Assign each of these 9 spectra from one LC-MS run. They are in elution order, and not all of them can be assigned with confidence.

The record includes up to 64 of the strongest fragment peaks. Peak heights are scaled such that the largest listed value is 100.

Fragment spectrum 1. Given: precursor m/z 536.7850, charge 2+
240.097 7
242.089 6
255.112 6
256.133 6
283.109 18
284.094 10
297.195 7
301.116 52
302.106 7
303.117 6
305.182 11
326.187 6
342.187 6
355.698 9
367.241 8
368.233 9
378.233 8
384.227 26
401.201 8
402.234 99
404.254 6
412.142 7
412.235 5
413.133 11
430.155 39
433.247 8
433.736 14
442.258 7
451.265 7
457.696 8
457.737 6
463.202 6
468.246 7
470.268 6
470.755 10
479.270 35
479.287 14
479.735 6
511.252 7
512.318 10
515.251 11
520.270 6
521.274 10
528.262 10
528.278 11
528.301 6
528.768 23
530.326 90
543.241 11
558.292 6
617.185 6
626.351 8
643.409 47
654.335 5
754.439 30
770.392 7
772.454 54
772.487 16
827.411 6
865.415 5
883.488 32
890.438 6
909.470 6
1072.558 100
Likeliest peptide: N(+0.98)GQEIKPSAK (confidence 0.99)
Formula: C45H77N13O17; Share of listed intensity explained: 65%; Stretches of unproven order: G2-Q3, S8-K10
Fragment annotation:
b3 301.116
y3 305.182
y4-H2O 384.227
y4 402.234
b4-H2O 412.142
b4-NH3 413.133
b4 430.155
y9-H2O(2+) 470.268
y9-NH3(2+) 470.755
y9(2+) 479.270
y5-H2O 512.318
p-NH3(2+) 528.278
y5 530.326
b5 543.241
y6 643.409
y7-H2O 754.439
y7 772.454
y8-NH3 883.488
p 1072.558

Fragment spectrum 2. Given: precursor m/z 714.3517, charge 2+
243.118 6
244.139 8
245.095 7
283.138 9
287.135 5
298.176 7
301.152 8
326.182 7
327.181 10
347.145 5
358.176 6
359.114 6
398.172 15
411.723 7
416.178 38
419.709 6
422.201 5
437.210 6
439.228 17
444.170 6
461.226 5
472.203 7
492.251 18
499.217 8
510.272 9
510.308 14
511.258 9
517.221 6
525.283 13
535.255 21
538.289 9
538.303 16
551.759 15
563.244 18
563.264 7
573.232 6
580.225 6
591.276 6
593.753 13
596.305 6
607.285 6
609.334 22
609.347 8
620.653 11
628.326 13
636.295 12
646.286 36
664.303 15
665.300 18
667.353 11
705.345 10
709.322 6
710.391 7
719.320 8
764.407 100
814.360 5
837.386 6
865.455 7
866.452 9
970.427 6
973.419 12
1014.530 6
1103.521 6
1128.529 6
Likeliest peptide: GDKDFTPAAAQVAH (confidence 0.99)
Formula: C62H94N18O21; Share of listed intensity explained: 54%; Stretches of unproven order: G1-D2, A10-Q11, V12-H14
Fragment annotation:
b3-H2O 283.138
b3 301.152
y3 326.182
b4-H2O 398.172
b4 416.178
y4-NH3 437.210
internal-PAAAQ 439.228
y5 525.283
a5 535.255
internal-PAAAQV 538.303
b11(2+) 551.759
b5 563.244
y6 596.305
y12(2+) 628.326
a6 636.295
b6-H2O 646.286
b6 664.303
y7 667.353
p-H2O(2+) 705.345
y8 764.407
b8-H2O 814.360
y9 865.455

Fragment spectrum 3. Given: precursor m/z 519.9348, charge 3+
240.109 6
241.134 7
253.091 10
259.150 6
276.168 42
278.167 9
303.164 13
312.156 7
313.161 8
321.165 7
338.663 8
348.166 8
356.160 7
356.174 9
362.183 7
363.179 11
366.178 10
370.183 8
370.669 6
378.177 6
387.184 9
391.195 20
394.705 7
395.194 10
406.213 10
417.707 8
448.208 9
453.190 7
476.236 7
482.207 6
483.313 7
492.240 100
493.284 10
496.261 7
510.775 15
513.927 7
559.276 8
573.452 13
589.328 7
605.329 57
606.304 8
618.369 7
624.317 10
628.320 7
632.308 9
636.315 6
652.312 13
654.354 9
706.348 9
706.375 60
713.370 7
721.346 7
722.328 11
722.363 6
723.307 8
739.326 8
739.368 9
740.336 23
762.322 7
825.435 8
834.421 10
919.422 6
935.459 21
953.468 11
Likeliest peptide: LDHQTGSLTITN(+0.98)TR (confidence 0.99)
Formula: C64H108N20O25; Share of listed intensity explained: 50%; Stretches of unproven order: L1-H3, Q4-G6, T13-R14
Fragment annotation:
internal-DH 253.091
y2 276.168
y5(2+) 303.164
b3-H2O 348.166
b3 366.178
y3 391.195
b8-H2O(2+) 417.707
y4 492.240
p-H2O(3+) 513.927
y5 605.329
b6 652.312
y6 706.375
b7 739.326
b8-H2O 834.421
b9-H2O 935.459
b9 953.468

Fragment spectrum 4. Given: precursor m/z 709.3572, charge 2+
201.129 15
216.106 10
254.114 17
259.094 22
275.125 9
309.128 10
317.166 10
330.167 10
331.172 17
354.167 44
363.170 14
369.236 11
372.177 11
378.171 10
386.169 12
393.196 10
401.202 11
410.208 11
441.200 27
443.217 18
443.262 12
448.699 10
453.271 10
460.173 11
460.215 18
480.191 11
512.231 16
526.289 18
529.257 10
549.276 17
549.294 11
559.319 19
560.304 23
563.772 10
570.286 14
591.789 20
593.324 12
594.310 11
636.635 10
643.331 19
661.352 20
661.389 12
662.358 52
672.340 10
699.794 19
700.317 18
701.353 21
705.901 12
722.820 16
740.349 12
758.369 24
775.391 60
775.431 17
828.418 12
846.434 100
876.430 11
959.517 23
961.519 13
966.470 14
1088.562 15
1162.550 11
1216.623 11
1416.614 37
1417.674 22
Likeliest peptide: SIEELANTLNS(+27.99)AK (confidence 0.85) or something else (confidence 0.15)
Formula: C59H100N16O24; Share of listed intensity explained: 37%; Stretches of unproven order: S1-E3, L9-K13
Fragment annotation:
b3 330.167
internal-IEE-H2O 354.167
internal-IEE 372.177
b4-H2O 441.200
internal-EELA 443.217
y5 560.304
b6 643.331
y6 661.352
b7-NH3 740.349
y7-NH3 758.369
y7 775.391
y8-H2O 828.418
y8 846.434
y9 959.517
y10 1088.562

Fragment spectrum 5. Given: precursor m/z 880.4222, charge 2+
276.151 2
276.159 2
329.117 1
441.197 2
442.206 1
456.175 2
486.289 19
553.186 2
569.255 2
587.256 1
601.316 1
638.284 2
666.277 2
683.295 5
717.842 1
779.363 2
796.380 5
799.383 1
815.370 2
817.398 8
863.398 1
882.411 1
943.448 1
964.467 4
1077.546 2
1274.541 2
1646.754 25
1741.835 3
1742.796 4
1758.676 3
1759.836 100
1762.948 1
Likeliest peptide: none found

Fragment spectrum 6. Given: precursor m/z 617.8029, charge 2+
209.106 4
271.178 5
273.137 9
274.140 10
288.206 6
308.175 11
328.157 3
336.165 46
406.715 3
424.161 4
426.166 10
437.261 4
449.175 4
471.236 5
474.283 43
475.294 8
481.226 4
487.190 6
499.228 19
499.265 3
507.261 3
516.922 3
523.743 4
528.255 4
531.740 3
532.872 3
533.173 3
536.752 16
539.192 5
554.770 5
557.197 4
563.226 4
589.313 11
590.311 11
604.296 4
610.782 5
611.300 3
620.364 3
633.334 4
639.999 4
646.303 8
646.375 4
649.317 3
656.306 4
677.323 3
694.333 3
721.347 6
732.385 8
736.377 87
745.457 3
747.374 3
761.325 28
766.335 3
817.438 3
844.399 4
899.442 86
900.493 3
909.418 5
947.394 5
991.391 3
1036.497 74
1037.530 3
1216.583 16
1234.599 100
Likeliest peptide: (+27.99)-VAHYFDWIR (confidence 0.80) or something else (confidence 0.20)
Fragment annotation:
y2-NH3 271.178
y2 288.206
a3 308.175
b3 336.165
internal-YFD 426.166
a4 471.236
y3 474.283
b4-H2O 481.226
b4 499.228
internal-HYFD 563.226
y4 589.313
b5 646.303
y5 736.377
b6 761.325
y6 899.442
b7 947.394
y7 1036.497
p 1234.599

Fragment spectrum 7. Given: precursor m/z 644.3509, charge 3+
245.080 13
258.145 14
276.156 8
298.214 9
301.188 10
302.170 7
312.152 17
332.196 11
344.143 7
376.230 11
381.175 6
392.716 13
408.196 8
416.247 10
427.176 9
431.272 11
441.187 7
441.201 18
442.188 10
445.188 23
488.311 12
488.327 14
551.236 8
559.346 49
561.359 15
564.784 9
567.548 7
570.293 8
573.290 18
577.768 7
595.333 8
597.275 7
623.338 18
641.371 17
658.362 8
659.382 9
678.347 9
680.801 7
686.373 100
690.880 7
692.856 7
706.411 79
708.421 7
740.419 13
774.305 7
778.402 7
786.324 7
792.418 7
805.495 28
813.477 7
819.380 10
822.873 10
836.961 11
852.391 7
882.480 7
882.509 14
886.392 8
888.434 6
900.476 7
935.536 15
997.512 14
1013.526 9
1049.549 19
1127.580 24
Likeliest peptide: KIN(+0.98)SELPVDEVFAIVEK (confidence 0.90)
Formula: C88H143N19O29; Share of listed intensity explained: 46%; Stretches of unproven order: K1-E5, P7-V8, I14-V15, E16-K17
Fragment annotation:
y2-H2O 258.145
y2 276.156
internal-FAI 332.196
internal-VDE 344.143
internal-PVDE 441.201
y4 488.311
y5 559.346
b5 573.290
y11(2+) 623.338
b12-NH3(2+) 678.347
b6 686.373
y6 706.411
y7 805.495
b8 882.480
b9 997.512
y9 1049.549

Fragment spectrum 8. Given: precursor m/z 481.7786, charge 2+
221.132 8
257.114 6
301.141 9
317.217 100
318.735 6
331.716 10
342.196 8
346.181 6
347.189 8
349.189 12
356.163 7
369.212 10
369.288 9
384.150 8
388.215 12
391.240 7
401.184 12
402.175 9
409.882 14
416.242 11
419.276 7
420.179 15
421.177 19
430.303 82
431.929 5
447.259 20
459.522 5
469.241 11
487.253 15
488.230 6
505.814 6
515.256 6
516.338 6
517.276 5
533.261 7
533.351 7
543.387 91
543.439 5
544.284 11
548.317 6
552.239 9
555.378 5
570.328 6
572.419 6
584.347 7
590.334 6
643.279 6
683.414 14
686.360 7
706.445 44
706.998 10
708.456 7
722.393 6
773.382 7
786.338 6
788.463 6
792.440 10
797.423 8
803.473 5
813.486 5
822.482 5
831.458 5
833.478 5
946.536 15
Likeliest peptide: (+27.99)-LDYILGLK (confidence 0.85) or something else (confidence 0.15)
Formula: C46H75N9O13; Share of listed intensity explained: 46%; Stretches of unproven order: L1-D2, G6-K8
Fragment annotation:
b2 257.114
y3 317.217
b3 420.179
y4 430.303
internal-YILG 447.259
b4-H2O 515.256
b4 533.261
y5 543.387
y6 706.445
y7-H2O 803.473

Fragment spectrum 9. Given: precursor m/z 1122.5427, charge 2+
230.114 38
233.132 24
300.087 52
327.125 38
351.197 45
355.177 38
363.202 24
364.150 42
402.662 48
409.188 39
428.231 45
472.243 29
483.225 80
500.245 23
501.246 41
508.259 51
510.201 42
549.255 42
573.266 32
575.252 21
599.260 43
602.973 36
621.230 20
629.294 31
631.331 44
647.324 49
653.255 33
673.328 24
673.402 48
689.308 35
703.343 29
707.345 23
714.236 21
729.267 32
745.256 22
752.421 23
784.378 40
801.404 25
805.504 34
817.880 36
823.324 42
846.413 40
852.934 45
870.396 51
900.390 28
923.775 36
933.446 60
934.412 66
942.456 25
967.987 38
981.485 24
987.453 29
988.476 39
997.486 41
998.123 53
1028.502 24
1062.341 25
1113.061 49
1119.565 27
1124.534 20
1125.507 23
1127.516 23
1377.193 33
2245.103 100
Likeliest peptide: TQGNVFATDAILATLMC(+57.02)C(+57.02)TR via the M+1 peak (confidence 0.40) or M(+15.99)C(+57.02)AARLAAAAAAAQSVYAFSAR (confidence 0.15) or something else (confidence 0.45)
Different peptides fit this precursor.
Fragment annotation (top candidate):
b2 230.114
b5-NH3 483.225
b5 500.245
b5 M+1 501.246
b6-H2O 629.294
b6 647.324
b8-H2O 801.404
y6-NH3 823.324
b9 934.412
b10-H2O 987.453
y9 1125.507

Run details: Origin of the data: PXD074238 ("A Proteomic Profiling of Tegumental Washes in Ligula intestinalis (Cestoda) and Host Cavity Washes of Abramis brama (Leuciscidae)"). Recorded for this sample: extract: PBS wash with protease inhibitors. Protease for the digest: trypsin. The experiment used timsTOF Pro as its mass spectrometer.